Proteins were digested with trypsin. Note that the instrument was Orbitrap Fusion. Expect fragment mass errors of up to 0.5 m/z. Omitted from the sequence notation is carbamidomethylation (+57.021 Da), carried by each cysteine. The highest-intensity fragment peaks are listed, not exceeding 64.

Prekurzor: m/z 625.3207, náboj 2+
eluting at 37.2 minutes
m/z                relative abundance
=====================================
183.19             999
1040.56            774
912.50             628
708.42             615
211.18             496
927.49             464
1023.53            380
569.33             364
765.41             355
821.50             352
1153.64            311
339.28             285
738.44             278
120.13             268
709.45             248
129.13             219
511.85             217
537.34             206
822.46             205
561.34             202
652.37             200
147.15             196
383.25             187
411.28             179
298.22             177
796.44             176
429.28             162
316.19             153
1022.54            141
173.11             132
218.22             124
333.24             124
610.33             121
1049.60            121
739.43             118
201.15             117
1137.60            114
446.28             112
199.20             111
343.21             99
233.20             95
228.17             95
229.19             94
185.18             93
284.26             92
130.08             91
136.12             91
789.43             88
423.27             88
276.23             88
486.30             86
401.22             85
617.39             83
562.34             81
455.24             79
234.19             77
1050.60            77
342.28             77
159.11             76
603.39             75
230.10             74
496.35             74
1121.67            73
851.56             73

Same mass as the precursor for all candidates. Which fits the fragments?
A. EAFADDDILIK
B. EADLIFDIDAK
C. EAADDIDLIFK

The answer is EADLIFDIDAK, option B. The number of matched b and y ions is 4 for A, 12 for B and 3 for C.

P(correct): 99%
Fragment assignments:
imm. F: 120.13
y1-H2O+: 129.13
y1+: 147.15
a2+: 173.11
b2-H2O+: 183.19
b2+: 201.15
y2+: 218.22
b3-H2O+: 298.22
b3+: 316.19
y3+: 333.24
a4+: 401.22
b4-H2O+ or y7++: 411.28
b4+: 429.28
y4+: 446.28
y5+: 561.34
y5+ M+1: 562.34
y6+: 708.42
y6+ M+1: 709.45
y7+: 821.50
y7+ M+1: 822.46
y9+: 1049.60
y9+ M+1: 1050.60